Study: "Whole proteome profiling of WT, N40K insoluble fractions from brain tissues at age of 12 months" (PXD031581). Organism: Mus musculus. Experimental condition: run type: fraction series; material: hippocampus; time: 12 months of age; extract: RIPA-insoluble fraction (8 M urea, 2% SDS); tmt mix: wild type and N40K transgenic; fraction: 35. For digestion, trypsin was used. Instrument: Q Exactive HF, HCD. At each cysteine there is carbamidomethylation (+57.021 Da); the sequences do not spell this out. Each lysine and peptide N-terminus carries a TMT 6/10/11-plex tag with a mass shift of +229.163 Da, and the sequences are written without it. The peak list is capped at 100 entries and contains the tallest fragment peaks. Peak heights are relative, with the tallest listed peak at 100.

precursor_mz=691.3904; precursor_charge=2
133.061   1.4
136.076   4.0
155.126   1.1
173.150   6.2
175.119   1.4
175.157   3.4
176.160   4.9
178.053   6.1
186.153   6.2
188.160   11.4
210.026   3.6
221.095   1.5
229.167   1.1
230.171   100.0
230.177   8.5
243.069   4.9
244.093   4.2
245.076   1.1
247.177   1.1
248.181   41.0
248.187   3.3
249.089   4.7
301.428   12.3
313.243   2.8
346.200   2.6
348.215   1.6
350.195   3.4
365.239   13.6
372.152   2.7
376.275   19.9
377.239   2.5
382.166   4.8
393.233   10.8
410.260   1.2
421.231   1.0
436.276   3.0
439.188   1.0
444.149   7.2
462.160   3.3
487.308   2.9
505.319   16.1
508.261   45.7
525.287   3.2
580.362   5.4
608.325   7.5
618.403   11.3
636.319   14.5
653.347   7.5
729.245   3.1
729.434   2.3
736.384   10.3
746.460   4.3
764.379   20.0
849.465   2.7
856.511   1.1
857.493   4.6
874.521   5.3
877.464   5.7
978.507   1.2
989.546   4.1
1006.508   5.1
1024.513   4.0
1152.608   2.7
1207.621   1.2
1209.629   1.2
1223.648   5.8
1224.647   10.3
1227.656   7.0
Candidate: YN[Deamidated]QQLEK
Posterior probability: 0.99
Mods: deamidation on N2 | Matched intensity: 59% | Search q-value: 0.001 | Taxon: Mus musculus | Precursor neutral mass: 1380.766 Da | Residues the ladder does not order: none
Labelled peaks:
ion	m/z
y1	376.275
y2	505.319
y3	618.403
y4	746.460
y5	874.521
y6	989.546
b1	393.233
b2	508.261
b3	636.319
b4	764.379
b5	877.464
b6	1006.508
y2-H2O	487.308
y4-NH3	729.434
y5-H2O	856.511
y5-NH3	857.493
a1	365.239
a3	608.325
a4	736.384
a5	849.465
a6	978.507
N[Deamidated]QQ internal	372.152
imm(Y)	136.076
tag ion	230.171